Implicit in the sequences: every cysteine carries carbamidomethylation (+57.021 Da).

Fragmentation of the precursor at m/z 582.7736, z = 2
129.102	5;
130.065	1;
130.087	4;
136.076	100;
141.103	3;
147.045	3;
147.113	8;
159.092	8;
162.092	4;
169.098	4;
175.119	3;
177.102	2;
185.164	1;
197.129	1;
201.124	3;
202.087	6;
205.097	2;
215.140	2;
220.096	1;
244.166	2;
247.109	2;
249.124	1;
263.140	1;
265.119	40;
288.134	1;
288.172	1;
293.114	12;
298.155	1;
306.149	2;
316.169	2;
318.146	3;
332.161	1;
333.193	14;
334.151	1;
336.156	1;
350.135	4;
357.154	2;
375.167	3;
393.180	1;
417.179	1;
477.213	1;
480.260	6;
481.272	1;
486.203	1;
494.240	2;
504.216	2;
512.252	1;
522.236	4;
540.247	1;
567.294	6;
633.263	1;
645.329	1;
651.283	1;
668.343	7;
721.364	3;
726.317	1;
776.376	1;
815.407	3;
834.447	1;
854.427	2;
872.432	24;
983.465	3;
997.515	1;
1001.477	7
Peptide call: YEGFTSFWK
Assignment confidence: very high, 99%
Chemical formula: C58H73N11O15
Calculated monoisotopic mass: 1163.5288 Da
Intensity explained: 78%
Cleavages seen: 8 of 8
From protein: Mitochondrial 2-oxodicarboxylate carrier (A0A8R2AP24)
Location: 69-77
Protein's organism: Bombyx mori
Assigned peaks: y1+ +K (147.113), y2+ +W (333.193), y3+ +F (480.260), y4+ +S (567.294), y5+ +T (668.343), y6+ +F (815.407), y7+ +G (872.432), y8+ +E (1001.477), b2+ +YE (293.114), b3+ +G (350.135), y1-H2O+ (129.102), y1-NH3+ (130.087), y2-NH3+ (316.169), y7-H2O+ (854.427), y8-H2O+ (983.465), a2+ (265.119), internal-GF-CO (177.102), internal-GF (205.097), internal-FT (249.124), internal-FTS-H2O (318.146), internal-FTS (336.156), internal-GFTS (393.180), internal-TSFW (522.236), immonium Y (136.076), immonium W (159.092)

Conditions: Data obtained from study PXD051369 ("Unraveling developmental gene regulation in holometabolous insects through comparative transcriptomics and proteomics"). Species: Bombyx mori. Sample conditions: material: whole animal; time: pupa, day 3 post-pupation; stage: pupa. Proteolysis: trypsin. Recorded with HCD fragmentation (instrument: Orbitrap Exploris 480).